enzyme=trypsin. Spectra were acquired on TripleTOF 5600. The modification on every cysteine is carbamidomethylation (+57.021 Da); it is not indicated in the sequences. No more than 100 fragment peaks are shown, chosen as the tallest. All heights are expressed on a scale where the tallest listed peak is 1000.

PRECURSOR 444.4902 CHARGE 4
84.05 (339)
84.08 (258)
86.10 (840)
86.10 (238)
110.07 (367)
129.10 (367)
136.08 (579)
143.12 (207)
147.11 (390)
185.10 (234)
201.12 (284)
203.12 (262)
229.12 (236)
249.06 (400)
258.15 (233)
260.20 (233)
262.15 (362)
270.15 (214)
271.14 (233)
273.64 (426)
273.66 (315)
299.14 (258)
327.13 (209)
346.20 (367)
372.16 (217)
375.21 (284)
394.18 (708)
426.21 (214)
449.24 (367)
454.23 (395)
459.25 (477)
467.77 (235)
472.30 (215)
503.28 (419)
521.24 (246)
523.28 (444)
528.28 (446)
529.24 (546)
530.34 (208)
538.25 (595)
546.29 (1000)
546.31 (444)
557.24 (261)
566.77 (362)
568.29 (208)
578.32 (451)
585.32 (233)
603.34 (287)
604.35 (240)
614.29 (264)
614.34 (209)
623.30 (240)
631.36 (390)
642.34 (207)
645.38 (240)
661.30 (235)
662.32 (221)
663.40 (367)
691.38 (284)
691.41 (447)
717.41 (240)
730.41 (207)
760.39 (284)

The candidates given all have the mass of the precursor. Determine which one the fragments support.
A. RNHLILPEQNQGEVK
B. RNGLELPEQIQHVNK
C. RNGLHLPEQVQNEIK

Answer: C
b and y ions matched to peaks: 2 for A, 3 for B and 10 for C.

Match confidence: secure, 99%
Marked peaks:
86.10: imm(L/I)
110.07: imm(H)
129.10: y1-H2O
136.08: b2++
147.11: y1
260.20: y2
346.20: b6++
459.25: b8++
503.28: y4
523.28: b9++
578.32: b5
691.41: b6
730.41: y6